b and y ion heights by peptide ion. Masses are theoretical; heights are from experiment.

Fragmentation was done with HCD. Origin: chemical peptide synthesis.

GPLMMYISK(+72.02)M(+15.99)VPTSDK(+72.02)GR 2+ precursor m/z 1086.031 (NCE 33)
- {155.081, 366} [b2]
- {175.119, 378} [y1]
- {268.166, 599} [b3]
- {399.206, 165} [b4]
- {432.257, 686} [y3]
- {634.315, 105} [y5]
- {693.310, 131} [b6]
- {832.416, 999} [y7]
- {931.484, 298} [y8]
- {952.452, 111} [y15 2+]
- {1365.668, 287} [y11]
- {1478.752, 121} [y12]

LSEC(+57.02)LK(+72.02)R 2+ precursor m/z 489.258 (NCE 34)
- {175.119, 943} [y1]
- {201.123, 456} [b2]
- {375.235, 711} [y2]
- {488.319, 999} [y3]

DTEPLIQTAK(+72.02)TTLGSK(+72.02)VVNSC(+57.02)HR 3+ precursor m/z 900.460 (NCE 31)
- {175.119, 999} [y1]
- {217.082, 374} [b2]
- {312.178, 205} [y2]
- {346.124, 184} [b3]
- {443.177, 329} [b4]
- {556.261, 227} [b5]
- {608.299, 93} [y10 2+]
- {673.283, 77} [y5]
- {686.354, 55} [b12 2+]
- {771.406, 531} [b14 2+]
- {772.352, 5} [y6]
- {797.404, 37} [b7]
- {814.923, 4} [b15 2+]
- {865.946, 49} [y14 2+]
- {898.452, 19} [b8]
- {964.515, 2} [b17 2+]
- {1114.586, 18} [b20 2+]
- {1158.568, 3} [y9]
- {1169.605, 81} [b10]
- {1215.590, 216} [y10]
- {1242.150, 10} [y21 2+]
- {1263.131, 10} [b22 2+]
- {1328.674, 4} [y11]

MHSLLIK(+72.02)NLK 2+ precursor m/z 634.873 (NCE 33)
- {147.113, 214} [y1]
- {260.197, 87} [y2]
- {269.107, 999} [b2]
- {356.139, 122} [b3]
- {374.240, 176} [y3]
- {469.223, 34} [b4]
- {569.353, 187} [y9 2+]
- {574.356, 207} [y4]
- {582.307, 89} [b5]
- {687.440, 188} [y5]
- {695.391, 44} [b6]
- {800.524, 175} [y6]
- {913.608, 203} [y7]
- {1000.640, 637} [y8]
- {1137.699, 36} [y9]

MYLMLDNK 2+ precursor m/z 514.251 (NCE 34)
- {147.113, 183} [y1]
- {261.156, 820} [y2]
- {295.111, 656} [b2]
- {376.183, 502} [y3]
- {408.195, 326} [b3]
- {489.267, 592} [y4]
- {620.307, 768} [y5]
- {733.391, 999} [y6]
- {896.455, 456} [y7]

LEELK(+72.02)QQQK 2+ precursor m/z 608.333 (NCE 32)
- {147.113, 311} [y1]
- {243.134, 999} [b2]
- {275.171, 106} [y2]
- {366.206, 56} [y5 2+]
- {372.177, 389} [b3]
- {403.230, 184} [y3]
- {407.221, 5} [b6 2+]
- {422.748, 27} [y6 2+]
- {471.251, 4} [b7 2+]
- {485.261, 64} [b4]
- {487.269, 58} [y7 2+]
- {531.289, 310} [y4]
- {551.791, 16} [y8 2+]
- {685.377, 28} [b5]
- {731.405, 624} [y5]
- {813.435, 10} [b6]
- {844.489, 319} [y6]
- {941.494, 27} [b7]
- {973.531, 778} [y7]
- {1069.552, 25} [b8]
- {1102.574, 176} [y8]

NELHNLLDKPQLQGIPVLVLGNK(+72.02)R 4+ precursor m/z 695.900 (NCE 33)
- {175.119, 87} [y1]
- {330.195, 70} [y5 2+]
- {357.177, 23} [b3]
- {361.185, 27} [b6 2+]
- {375.235, 9} [y2]
- {379.730, 16} [y6 2+]
- {489.278, 86} [y3]
- {494.236, 53} [b4]
- {534.286, 44} [b14 3+]
- {534.332, 16} [y9 2+]
- {546.299, 999} [y4]
- {604.332, 23} [b16 3+]
- {608.279, 43} [b5]
- {651.844, 16} [b11 2+]
- {659.383, 600} [y5]
- {708.386, 13} [b12 2+]
- {721.363, 74} [b6]
- {758.452, 295} [y6]
- {772.415, 45} [b13 2+]
- {800.926, 316} [b14 2+]
- {834.447, 88} [b7]
- {857.468, 390} [b15 2+]
- {871.536, 183} [y7]
- {905.994, 47} [b16 2+]
- {949.474, 116} [b8]
- {955.528, 206} [b17 2+]
- {970.604, 22} [y8]
- {1012.070, 47} [b18 2+]
- {1061.605, 17} [b19 2+]
- {1067.657, 58} [y9]
- {1077.569, 27} [b9]
- {1415.764, 21} [b12]
- {1713.928, 17} [b15]

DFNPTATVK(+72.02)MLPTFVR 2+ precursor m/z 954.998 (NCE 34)
- {175.119, 147} [y1]
- {263.103, 179} [b2]
- {274.187, 45} [y2]
- {377.146, 141} [b3]
- {421.256, 44} [y3]
- {474.198, 18} [b4]
- {522.303, 33} [y4]
- {532.302, 10} [y8 2+]
- {575.246, 14} [b5]
- {581.836, 8} [y9 2+]
- {619.356, 852} [y5]
- {646.283, 26} [b6]
- {732.440, 373} [y6]
- {747.331, 30} [b7]
- {766.929, 33} [y13 2+]
- {846.399, 10} [b8]
- {863.481, 548} [y7]
- {897.485, 5} [y15 2+]
- {1046.515, 11} [b9]
- {1063.597, 999} [y8]
- {1162.665, 467} [y9]
- {1177.556, 9} [b10]
- {1263.713, 773} [y10]
- {1334.750, 381} [y11]
- {1435.798, 173} [y12]
- {1532.850, 402} [y13]
- {1646.893, 16} [y14]

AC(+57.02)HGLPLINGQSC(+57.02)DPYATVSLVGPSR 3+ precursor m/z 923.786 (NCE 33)
- {175.119, 204} [y1]
- {318.650, 32} [b6 2+]
- {359.204, 102} [y3]
- {416.225, 572} [y4]
- {426.155, 184} [b4]
- {515.294, 196} [y5]
- {539.240, 697} [b5]
- {623.843, 66} [y12 2+]
- {628.378, 138} [y6]
- {636.292, 54} [b6]
- {715.410, 671} [y7]
- {749.376, 360} [b7]
- {814.478, 295} [y8]
- {862.460, 311} [b8]
- {915.526, 617} [y9]
- {976.503, 170} [b9]
- {986.563, 581} [y10]
- {1033.525, 89} [b10]
- {1149.626, 238} [y11]
- {1161.583, 115} [b11]
- {1246.679, 999} [y12]
- {1361.706, 174} [y13]
- {1521.737, 113} [y14]
- {1523.673, 218} [b14]
- {1608.769, 107} [y15]

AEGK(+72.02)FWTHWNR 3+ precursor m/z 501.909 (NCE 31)
- {175.119, 423} [y1]
- {201.087, 970} [b2]
- {238.124, 2} [y3 2+]
- {258.108, 106} [b3]
- {289.162, 329} [y2]
- {303.150, 28} [b5 2+]
- {306.654, 221} [y4 2+]
- {357.178, 308} [y5 2+]
- {396.190, 9} [b6 2+]
- {450.217, 386} [y6 2+]
- {458.225, 189} [b4]
- {475.241, 729} [y3]
- {515.243, 99} [b8 2+]
- {523.751, 783} [y7 2+]
- {612.300, 658} [y4]
- {623.809, 182} [y8 2+]
- {652.320, 999} [y9 2+]
- {713.348, 872} [y5]
- {716.841, 153} [y10 2+]
- {791.372, 6} [b6]
- {899.427, 610} [y6]
- {1029.479, 15} [b8]
- {1046.495, 553} [y7]

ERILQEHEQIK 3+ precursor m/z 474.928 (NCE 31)
- {147.113, 999} [y1]
- {260.197, 187} [y2]
- {320.692, 13} [b5 2+]
- {327.682, 243} [y5 2+]
- {388.255, 19} [y3]
- {392.203, 70} [y6 2+]
- {399.235, 135} [b3]
- {453.743, 114} [b7 2+]
- {512.319, 116} [b4]
- {517.298, 178} [y4]
- {518.265, 122} [b8 2+]
- {569.317, 38} [y9 2+]
- {582.294, 486} [b9 2+]
- {638.836, 41} [b10 2+]
- {640.378, 153} [b5]
- {654.357, 77} [y5]
- {769.420, 172} [b6]
- {783.400, 9} [y6]
- {906.479, 54} [b7]
- {911.458, 18} [y7]

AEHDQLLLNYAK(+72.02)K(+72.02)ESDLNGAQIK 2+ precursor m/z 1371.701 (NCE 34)
- {260.197, 86} [y2]
- {338.146, 253} [b3]
- {388.255, 117} [y3]
- {453.173, 403} [b4]
- {459.293, 113} [y4]
- {516.314, 278} [y5]
- {581.231, 566} [b5]
- {630.357, 255} [y6]
- {694.315, 999} [b6]
- {743.441, 291} [y7]
- {807.400, 671} [b7]
- {858.468, 110} [y8]
- {920.484, 264} [b8]
- {945.500, 265} [y9]
- {1034.526, 159} [b9]
- {1074.543, 191} [y10]
- {1197.590, 204} [b10]
- {1268.627, 176} [b11]
- {1274.659, 190} [y11]
- {1468.743, 88} [b12]
- {1474.775, 152} [y12]
- {1545.812, 151} [y13]
- {1668.859, 53} [b13]
- {1708.875, 118} [y14]
- {1822.918, 108} [y15]
- {1936.002, 82} [y16]